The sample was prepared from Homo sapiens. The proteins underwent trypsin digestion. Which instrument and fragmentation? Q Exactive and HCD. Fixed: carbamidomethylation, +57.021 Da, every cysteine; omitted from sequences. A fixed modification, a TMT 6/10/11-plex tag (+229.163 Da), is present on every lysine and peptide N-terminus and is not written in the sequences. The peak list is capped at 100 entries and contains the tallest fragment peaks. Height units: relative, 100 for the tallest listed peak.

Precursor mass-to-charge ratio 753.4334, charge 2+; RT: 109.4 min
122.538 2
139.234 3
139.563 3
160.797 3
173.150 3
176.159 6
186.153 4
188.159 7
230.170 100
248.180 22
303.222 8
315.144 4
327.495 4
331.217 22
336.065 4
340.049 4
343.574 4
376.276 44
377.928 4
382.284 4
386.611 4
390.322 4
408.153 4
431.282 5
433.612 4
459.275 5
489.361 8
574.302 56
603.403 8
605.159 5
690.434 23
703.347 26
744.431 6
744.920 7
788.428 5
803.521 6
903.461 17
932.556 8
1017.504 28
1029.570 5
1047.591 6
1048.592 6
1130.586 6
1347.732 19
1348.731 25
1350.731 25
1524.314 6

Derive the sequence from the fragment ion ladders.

The precursor at m/z 753.4334, charge 2+, has a neutral mass of 1504.852 Da.

y-ion series, C-terminus onward, starting at 19.018 (water plus a proton):
y1 376.276: +357.258 = K(+229.16)
y2 489.361: +113.085 = L/I
y3 603.403: +114.042 = N
y4 690.434: +87.031 = S
y5 803.521: +113.087 = L/I
y6 932.556: +129.035 = a gap consistent with E
y7 1047.591: +115.035 = D
How far from the last y ion to MH+? 458.27 = a gap that fits Q + T, after taking off the terminal +229.16 (order open)

Here is the b series, read from the N-terminus and starting from a proton (1.007):
b1 331.217: +330.210 = T with the terminal +229.16
b2 459.275: +128.058 = Q
b3 574.302: +115.027 = D
b4 703.347: +129.045 = a gap consistent with E
b6 903.461: +200.114 = a gap that fits L/I + S, or T + V (order open)
b7 1017.504: +114.043 = N
b8 1130.586: +113.082 = L/I
From the end of the b ladder to the whole peptide (MH+, less water): 357.26 = K(+229.16)

Sequence with mass gaps: TQD<129.045>LSNLK. Mass does not tell L from I, so L stands for either.

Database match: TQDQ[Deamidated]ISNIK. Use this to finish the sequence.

- Q[Deamidated]: calculated 129.043, observed 129.045
Its calculated mass is 1504.850 Da, and the precursor gives 1504.852.

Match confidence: 0.99
Fragment assignments: 230.17 intact tag, 574.30 b3, 376.28 y1, 1017.50 b7, 703.35 b4, 690.43 y4, 331.22 b1, 903.46 b6, 603.40 y3, 303.22 a1, 489.36 y2, 932.56 y6, 744.92 prec-NH3++, 803.52 y5, 744.43 prec-H2O++, 1048.59 y7 isotope, 1130.59 b8, 1047.59 y7, 1029.57 y7-H2O, 459.28 b2, 431.28 a2